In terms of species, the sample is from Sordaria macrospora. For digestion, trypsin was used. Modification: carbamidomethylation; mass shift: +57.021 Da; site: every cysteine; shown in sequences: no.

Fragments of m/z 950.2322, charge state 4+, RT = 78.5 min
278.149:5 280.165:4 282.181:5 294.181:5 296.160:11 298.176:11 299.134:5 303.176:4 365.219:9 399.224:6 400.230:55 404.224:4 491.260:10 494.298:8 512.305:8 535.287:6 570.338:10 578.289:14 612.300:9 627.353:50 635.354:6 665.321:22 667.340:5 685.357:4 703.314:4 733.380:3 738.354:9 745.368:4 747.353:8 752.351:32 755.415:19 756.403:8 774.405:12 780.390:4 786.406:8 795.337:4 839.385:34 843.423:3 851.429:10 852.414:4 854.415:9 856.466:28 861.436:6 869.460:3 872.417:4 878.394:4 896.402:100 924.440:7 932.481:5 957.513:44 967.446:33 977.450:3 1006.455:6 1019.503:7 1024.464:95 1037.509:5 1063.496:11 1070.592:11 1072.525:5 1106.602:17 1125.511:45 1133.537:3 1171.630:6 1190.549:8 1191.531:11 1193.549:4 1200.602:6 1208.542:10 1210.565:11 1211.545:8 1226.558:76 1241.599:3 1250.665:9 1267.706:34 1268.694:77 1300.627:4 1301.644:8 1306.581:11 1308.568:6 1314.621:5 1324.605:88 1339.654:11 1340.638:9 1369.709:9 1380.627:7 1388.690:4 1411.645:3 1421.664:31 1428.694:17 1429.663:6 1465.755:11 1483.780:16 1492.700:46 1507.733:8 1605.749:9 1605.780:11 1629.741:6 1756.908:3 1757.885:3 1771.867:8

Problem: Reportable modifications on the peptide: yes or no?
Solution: No, there is none to report.

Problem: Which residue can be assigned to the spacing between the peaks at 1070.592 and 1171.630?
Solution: The observed gap, 101.038, agrees with the residue mass of threonine (T), 101.048.

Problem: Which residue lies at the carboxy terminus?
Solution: R, arginine.

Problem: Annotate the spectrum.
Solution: PPT-H2O internal at 278.149, PTV-H2O internal at 280.165, PPT internal at 296.160, PTV internal at 298.176, b3-H2O at 299.134, y2 at 303.176, y3 at 400.230, PPTPAA internal at 535.287, y5 at 570.338, b6 at 612.300, y6 at 627.353, y14-H2O^2 at 733.380, y7 at 755.415, b8 at 780.390, b9 at 851.429, y8 at 856.466, b10-H2O at 932.481, y9 at 957.513, b11-H2O at 1019.503, b11 at 1037.509, y10 at 1070.592, y11 at 1171.630, b13 at 1241.599, y12-H2O at 1250.665, y12 at 1268.694, b14 at 1388.690, y14-H2O at 1465.755, y14 at 1483.780, y17 at 1756.908

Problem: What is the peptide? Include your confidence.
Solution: TSQPPTPAAVSFGFQNNPTVSSVNTPTLTTQGGLPQR
Match probability: 0.99
Lower-ranked matches: -

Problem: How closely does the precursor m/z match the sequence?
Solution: Theoretical m/z = 950.2328, thus error = -0.6 ppm.